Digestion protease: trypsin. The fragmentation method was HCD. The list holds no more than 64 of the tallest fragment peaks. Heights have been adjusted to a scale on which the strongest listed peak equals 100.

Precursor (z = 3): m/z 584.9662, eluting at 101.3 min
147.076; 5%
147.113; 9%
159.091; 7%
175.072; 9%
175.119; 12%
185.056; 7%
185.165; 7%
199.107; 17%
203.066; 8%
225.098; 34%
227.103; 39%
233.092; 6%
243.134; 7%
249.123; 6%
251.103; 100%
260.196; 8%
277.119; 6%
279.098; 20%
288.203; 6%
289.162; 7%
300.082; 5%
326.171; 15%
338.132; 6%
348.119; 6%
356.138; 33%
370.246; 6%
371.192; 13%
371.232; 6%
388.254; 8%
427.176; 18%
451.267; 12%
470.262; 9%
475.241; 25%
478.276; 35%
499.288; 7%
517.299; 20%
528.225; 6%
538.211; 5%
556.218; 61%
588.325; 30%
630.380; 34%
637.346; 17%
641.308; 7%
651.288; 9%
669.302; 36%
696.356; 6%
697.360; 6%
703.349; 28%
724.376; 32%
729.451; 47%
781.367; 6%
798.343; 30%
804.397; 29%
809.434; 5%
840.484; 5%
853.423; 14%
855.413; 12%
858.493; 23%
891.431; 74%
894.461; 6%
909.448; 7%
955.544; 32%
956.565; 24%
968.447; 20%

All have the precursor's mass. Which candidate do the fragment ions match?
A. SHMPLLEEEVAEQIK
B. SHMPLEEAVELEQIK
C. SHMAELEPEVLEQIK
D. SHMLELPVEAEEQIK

Chosen: C (SHMAELEPEVLEQIK). b and y ions that find a matching peak: 8 for A, 9 for B, 15 for C and 6 for D.

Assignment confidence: confident
Peak labels: y1 (147.113), EP-28 internal (199.107), b2 (225.098), EP internal (227.103), EL internal (243.134), y2 (260.196), PEV internal (326.171), b3-18 (338.132), b3 (356.138), y3-18 (370.246), LEQ internal (371.192), y3-17 (371.232), y3 (388.254), b4 (427.176), VLEQ internal (470.262), y8(2+) (478.276), y4-18 (499.288), y4 (517.299), a5 (528.225), b5-18 (538.211), b5 (556.218), y5 (630.380), a6 (641.308), b6-18 (651.288), b6 (669.302), PEVLEQ internal (696.356), y6 (729.451), b7 (798.343), y7-18 (840.484), y7 (858.493), y8 (955.544)
Probable co-eluting peptide: DYSTDIWNR (2+), giving y1 (175.119), b2 (279.098), y2 (289.162), y3 (475.241), y4 (588.325), y5 (703.349), y6 (804.397), y7 (891.431)